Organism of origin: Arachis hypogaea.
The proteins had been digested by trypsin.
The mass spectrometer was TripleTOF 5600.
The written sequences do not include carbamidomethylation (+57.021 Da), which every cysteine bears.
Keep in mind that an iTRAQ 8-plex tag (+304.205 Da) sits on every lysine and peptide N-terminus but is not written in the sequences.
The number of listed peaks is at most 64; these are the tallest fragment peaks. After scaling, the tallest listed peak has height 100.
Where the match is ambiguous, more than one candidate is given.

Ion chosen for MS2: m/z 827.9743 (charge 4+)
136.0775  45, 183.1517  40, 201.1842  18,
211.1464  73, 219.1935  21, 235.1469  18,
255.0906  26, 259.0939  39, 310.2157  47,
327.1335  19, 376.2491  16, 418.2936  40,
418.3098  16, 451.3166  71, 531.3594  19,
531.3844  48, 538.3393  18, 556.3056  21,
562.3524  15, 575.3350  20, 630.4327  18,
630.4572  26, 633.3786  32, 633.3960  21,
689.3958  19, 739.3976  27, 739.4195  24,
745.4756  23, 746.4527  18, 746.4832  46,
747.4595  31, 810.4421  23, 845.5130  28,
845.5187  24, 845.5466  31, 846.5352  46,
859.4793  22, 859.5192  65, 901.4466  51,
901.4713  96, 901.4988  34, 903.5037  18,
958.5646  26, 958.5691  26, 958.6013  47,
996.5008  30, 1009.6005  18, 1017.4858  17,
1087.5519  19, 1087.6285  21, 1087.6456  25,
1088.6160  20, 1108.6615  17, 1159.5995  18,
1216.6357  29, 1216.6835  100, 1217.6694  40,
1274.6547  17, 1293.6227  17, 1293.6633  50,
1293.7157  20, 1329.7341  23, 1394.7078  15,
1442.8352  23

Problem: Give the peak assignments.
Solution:
451.32: y1
739.40: y3
810.44: y4
996.50: y6
1293.66: y9
1394.71: y10
418.29: b1
531.38: b2
630.46: b3
745.48: b4
859.52: b5
958.60: b6
1087.63: b7
1216.68: b8
1329.73: b9
1442.84: b10
562.35: y2-NH3
1216.64: y19-H2O++
136.08: Imm-Y

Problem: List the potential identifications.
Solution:
  LLVDNVEELLPIVYTPTVGEACQK, firm

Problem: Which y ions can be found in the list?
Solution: y1, y3, y4, y6, y9 and y10.

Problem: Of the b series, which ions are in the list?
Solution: b1, b2, b3, b4, b5, b6, b7, b8, b9 and b10.